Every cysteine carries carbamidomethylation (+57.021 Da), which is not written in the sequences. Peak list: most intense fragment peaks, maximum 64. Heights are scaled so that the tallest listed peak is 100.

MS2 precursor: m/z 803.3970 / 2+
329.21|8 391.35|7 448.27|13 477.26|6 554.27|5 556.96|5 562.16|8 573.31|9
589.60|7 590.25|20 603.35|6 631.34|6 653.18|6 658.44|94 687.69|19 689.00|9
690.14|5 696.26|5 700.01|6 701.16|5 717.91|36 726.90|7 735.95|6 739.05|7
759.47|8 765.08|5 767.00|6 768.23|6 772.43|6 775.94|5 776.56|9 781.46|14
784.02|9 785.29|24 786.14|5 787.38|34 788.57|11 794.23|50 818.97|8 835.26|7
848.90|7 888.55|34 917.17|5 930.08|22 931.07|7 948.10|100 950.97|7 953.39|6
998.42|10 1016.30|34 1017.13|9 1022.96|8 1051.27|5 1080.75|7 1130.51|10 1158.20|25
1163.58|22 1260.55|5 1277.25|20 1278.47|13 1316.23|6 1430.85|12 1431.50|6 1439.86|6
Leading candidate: VDIDFQTEPLGTDR - 0.99
PTMs: none; Elemental formula: C69H108N18O26; Calculated monoisotopic mass: 1604.7682 Da; Explained intensity: 42%; Bonds covered: 9 of 13; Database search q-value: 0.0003; Source protein: Aconitate hydratase (Amuc_0904, B2UQK1); Residues: 574-587; Species: Akkermansia muciniphila; Stretches of unproven order: V1-D2, I3-D4, P9-L10, T12-D13
Peak assignments: y3 (391.35), y4 (448.27), a5 (562.16), y10-H2O++ or b5-NH3 (573.31), b5 (590.25), y6 (658.44), y12++ (696.26), y7 (787.38), y7 isotope (788.57), precursor-H2O++ (794.23), y8 (888.55), y9-H2O (998.42), y9 (1016.30), y9 isotope (1017.13), a10 (1130.51), y10 (1163.58), y11-H2O (1260.55), b13 (1431.50)

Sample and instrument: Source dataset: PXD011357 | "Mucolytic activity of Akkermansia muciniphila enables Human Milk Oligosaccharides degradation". Organism of origin: Akkermansia muciniphila ATCC BAA-835. The sample: strain: Muc T (ATCC BAA-835); material: cells; genotype: wild type; medium: basal medium with 0.5% purified mucin; time: 15 h. The protein sample was treated with trypsin for digestion. The mass spectrometer used was LTQ Orbitrap, with CID as the fragmentation method. Fragment masses are of low resolution, good to about 0.5 m/z.